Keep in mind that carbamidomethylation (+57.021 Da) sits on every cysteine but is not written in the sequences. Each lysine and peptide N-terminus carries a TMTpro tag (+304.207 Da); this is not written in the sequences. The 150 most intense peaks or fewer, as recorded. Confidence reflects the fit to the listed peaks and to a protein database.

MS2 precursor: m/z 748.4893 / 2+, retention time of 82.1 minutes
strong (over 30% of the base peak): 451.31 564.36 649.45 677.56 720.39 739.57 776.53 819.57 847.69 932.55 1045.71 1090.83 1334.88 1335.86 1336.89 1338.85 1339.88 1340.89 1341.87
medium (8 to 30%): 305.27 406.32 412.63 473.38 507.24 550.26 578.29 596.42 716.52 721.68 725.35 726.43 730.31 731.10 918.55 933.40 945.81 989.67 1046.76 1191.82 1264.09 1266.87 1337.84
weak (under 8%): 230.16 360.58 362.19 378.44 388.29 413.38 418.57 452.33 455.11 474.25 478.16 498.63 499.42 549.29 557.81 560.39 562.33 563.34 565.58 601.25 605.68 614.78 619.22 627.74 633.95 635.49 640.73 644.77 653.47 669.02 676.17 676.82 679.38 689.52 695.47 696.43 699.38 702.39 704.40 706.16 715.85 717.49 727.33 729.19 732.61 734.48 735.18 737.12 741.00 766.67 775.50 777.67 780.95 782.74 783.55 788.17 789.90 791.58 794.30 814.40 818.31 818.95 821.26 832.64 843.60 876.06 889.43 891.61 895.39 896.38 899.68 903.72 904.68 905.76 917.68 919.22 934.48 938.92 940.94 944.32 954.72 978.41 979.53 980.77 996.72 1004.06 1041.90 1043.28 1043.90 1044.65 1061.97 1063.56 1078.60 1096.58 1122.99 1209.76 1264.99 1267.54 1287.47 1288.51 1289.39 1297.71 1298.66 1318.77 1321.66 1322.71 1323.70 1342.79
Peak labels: 451.31 y1, 564.36 y2, 677.56 y3, 776.53 y4, 847.69 y5, 918.55 y6, 989.67 y7, 1090.83 y8, 406.32 b1, 507.24 b2, 578.29 b3, 649.45 b4, 720.39 b5, 819.57 b6, 932.55 b7, 1045.71 b8, 560.39 b3-H2O, 702.39 b5-H2O, 550.26 a3, 739.57 precursor-H2O(2+), 452.33 y1 isotope, 777.67 y4 isotope, 933.40 b7 isotope, 1046.76 b8 isotope
Sequence: TTAAAVILK (secure)
Chemical formula: C56[13C]14H124N12[15N]4O18 | Theoretical neutral mass: 1494.9631 Da | Bond coverage: 8 of 8 | Protein match: Microsomal triglyceride transfer protein large subunit (Mttp, O08601) | Location: 541-549 | Organism: Mus musculus | Neutral mass: 1494.964 Da

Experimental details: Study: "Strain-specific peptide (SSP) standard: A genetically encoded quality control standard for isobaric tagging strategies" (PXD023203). The sample analysed here came from Mus musculus. Conditions of this sample: material: liver; mixed channels: liver from 8 mouse strains (129S1/SvImJ, A/J, C57BL/6J, CAST/EiJ, NOD/ShiLtJ, NZO/HlLtJ, PWK/PhJ, WSB/EiJ). Digestion enzyme: trypsin. Acquisition details: instrument Orbitrap Eclipse, fragmentation CID. MS2 resolution: low (0.5 m/z tolerance).